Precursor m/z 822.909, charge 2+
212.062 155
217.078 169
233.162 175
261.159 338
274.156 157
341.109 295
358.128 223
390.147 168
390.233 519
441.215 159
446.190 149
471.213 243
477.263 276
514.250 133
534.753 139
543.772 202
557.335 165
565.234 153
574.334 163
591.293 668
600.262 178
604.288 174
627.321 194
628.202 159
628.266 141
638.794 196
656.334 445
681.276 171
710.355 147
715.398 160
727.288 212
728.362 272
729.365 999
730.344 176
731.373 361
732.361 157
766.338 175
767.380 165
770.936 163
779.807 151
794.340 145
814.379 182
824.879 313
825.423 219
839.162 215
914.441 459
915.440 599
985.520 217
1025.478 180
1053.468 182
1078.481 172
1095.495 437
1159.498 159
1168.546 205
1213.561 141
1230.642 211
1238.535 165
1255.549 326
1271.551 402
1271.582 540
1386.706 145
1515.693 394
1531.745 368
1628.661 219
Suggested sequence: IFINNEWHNSVSGK - firm
Formula: C74H109N21O22
Organism: Mus musculus
Order not shown by the fragments: N4-E6, H8-N9, V11-K14
Fragment assignments: 390.233 = y4; 477.263 = y5; 728.362 = y7; 914.441 = y8; 1271.582 = y11; 1531.745 = y13; 261.159 = b2; 731.373 = b6; 1168.546 = b9; 710.355 = y7-H2O; 1025.478 = y9-H2O; 1238.535 = b10-NH3; 233.162 = a2

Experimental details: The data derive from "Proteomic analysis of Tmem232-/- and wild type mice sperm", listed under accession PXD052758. The biological material was derived from Mus musculus. Recorded for this sample: material: sperm from caudal epididymis; time: 8 weeks old; multiplexed genotypes: Tmem232 knockout and wild type. Proteolytic enzyme: trypsin. The instrument was timsTOF Pro. The software merged each recognised isotope cluster into one peak at charge 1.